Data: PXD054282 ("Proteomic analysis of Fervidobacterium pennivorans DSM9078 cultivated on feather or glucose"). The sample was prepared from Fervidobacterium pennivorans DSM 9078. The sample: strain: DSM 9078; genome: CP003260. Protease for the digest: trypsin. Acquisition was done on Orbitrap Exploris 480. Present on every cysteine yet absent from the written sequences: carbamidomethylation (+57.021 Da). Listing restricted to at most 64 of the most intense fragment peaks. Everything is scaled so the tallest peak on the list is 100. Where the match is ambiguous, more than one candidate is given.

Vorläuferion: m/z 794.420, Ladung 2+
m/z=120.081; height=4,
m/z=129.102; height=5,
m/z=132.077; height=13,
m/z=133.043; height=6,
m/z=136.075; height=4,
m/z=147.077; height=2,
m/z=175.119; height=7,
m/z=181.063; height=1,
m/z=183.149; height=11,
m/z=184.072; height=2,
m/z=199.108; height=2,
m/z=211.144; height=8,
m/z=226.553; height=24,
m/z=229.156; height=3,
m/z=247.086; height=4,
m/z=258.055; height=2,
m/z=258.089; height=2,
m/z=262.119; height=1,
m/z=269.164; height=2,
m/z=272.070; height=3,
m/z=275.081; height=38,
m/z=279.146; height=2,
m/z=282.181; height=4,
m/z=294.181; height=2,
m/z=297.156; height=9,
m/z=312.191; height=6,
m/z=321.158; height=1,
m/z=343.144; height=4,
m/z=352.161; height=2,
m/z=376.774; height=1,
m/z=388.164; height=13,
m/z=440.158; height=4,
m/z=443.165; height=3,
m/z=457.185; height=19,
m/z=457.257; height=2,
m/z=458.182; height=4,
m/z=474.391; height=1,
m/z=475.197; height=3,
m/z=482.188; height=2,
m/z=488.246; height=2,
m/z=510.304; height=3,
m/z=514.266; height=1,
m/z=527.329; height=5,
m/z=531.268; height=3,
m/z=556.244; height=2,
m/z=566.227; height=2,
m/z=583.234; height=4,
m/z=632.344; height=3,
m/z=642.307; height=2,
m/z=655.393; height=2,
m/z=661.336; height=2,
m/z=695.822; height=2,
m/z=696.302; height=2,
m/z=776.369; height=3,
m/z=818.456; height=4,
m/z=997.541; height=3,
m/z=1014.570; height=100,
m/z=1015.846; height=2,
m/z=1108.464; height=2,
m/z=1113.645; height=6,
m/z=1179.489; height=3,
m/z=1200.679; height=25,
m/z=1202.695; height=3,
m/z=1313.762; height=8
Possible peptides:
- NCISVPVYQPVGVR (confidence 99%)
Modifications: only the fixed ones; Chemical formula: C70H114N20O20S; Cleavages seen: 8 of 13; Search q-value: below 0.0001; Source protein: ABC-type dipeptide transport system, periplasmic component (Ferpe_0761, H9UBI5); Organism: Fervidobacterium pennivorans; Measured neutral mass: 1586.825 Da; Specificity: one end was not made by the enzyme; Stretches of unproven order: N1-C2, P6-V7, P10-V13
Peak identities:
  175.119 y1
  527.329 y5
  655.393 y6
  818.456 y7
  1014.570 y9
  1113.645 y10
  1200.679 y11
  1313.762 y12
  275.081 b2
  388.164 b3
  475.197 b4
  510.304 y5-NH3
  997.541 y9-NH3
  258.055 b2-NH3
  457.185 b4-H2O
  556.244 b5-H2O
  247.086 a2
  133.043 immonium C(cam)
  136.075 immonium Y